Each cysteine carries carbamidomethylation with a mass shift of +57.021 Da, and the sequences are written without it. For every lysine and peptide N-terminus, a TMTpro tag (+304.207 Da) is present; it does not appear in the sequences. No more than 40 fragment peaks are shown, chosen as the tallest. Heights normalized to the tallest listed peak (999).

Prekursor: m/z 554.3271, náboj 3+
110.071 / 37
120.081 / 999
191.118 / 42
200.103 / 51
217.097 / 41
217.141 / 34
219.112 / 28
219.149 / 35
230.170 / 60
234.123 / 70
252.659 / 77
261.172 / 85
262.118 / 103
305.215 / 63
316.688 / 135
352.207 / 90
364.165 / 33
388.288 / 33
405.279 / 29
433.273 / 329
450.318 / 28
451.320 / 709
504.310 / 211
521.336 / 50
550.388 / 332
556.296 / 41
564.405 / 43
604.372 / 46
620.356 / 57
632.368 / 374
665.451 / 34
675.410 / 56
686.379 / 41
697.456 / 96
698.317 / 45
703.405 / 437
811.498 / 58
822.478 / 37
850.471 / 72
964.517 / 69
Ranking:
* QAQAFNFVK | 99%
Modified residues: only the fixed ones; Formula: C65[13C]14H123N15[15N]4O19; Error: +0.1 ppm; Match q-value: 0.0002; Residues the ladder does not order: none
Assigned peaks:
110.071 / 37 [?]
120.081 / 999 [F immonium]
191.118 / 42 [int AF-CO]
200.103 / 51 [int AQ]
217.097 / 41 [?]
217.141 / 34 [?]
219.112 / 28 [int AF]
219.149 / 35 [?]
230.170 / 60 [?]
234.123 / 70 [int FN-CO]
252.659 / 77 [?]
261.172 / 85 [?]
262.118 / 103 [int FN]
305.215 / 63 [cleaved tag]
316.688 / 135 [?]
352.207 / 90 [?]
364.165 / 33 [?]
388.288 / 33 [?]
405.279 / 29 [a1]
433.273 / 329 [b1]
450.318 / 28 [?]
451.320 / 709 [y1]
504.310 / 211 [b2]
521.336 / 50 [?]
550.388 / 332 [y2]
556.296 / 41 [?]
564.405 / 43 [?]
604.372 / 46 [a3]
620.356 / 57 [?]
632.368 / 374 [b3]
665.451 / 34 [?]
675.410 / 56 [a4]
686.379 / 41 [b4-NH3]
697.456 / 96 [y3]
698.317 / 45 [?]
703.405 / 437 [b4]
811.498 / 58 [y4]
822.478 / 37 [a5]
850.471 / 72 [b5]
964.517 / 69 [b6]

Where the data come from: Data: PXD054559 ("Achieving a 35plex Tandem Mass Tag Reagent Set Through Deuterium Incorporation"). The sample was obtained from Homo sapiens. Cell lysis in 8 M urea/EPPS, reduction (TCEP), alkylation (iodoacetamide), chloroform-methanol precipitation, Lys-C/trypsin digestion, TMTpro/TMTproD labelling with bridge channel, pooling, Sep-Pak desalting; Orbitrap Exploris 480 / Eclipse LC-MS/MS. Sample details: material: cells. Enzyme: trypsin. Fragmentation was done with HCD.